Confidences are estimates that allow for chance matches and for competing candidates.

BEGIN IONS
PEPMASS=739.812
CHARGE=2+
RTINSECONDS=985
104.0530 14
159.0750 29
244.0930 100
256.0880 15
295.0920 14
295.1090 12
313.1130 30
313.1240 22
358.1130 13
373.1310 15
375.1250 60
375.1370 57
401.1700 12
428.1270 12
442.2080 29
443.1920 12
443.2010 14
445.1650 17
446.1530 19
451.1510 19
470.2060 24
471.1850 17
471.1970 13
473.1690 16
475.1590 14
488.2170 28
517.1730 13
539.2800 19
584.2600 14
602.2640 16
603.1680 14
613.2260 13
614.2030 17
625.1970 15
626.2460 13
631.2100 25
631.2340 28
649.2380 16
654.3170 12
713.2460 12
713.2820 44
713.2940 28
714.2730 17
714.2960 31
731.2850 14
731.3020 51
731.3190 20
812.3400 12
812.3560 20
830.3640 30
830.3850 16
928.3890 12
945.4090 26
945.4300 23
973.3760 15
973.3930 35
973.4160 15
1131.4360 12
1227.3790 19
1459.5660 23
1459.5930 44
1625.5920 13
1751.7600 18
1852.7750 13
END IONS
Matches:
1. QDMINEVDADGNGT (very high)
Chemical formula: C57H91N17O27S
Calculated monoisotopic mass: 1477.5991 Da
Share of listed intensity explained: 47%
Backbone bonds with an ion: 8 of 13
Protein: Calmodulin-1 (CALM1, P0DP23)
Location: 50-63
Measured neutral mass: 1477.609 Da
Peak annotations:
imm M: 104.0530
y(2)-H2O: 159.0750
b(2): 244.0930
b(3)-NH3: 358.1130
b(3): 375.1370
VDAD internal: 401.1700
y(5)-H2O: 445.1650
y(5)-NH3: 446.1530
b(4)-H2O: 470.2060
b(4)-NH3: 471.1850
b(4): 488.2170
y(6)-NH3: 517.1730
b(5)-H2O: 584.2600
b(5): 602.2640
y(7)-H2O: 631.2340
y(7): 649.2380
b(6)-H2O: 713.2940
b(6)-NH3: 714.2730
y(8)-NH3: 731.2850
b(6): 731.3020
b(7)-H2O: 812.3560
b(7): 830.3640
b(8)-NH3: 928.3890
b(8): 945.4090
y(10)-H2O: 973.3930
b(10): 1131.4360

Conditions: Source organism: Homo sapiens. Experimental condition: run type: fraction series; strain: IHW09023; material: HLA-homozygous B lymphoblastoid cells; medium: RPMI with 15% fetal bovine serum and sodium pyruvate; extract: HLA-DQ-bound peptides (SPVL3 antibody affinity eluate); fraction: RP-HPLC fraction 18. Peptides analyzed as is, no protease digest. Instrument used: TripleTOF 5600.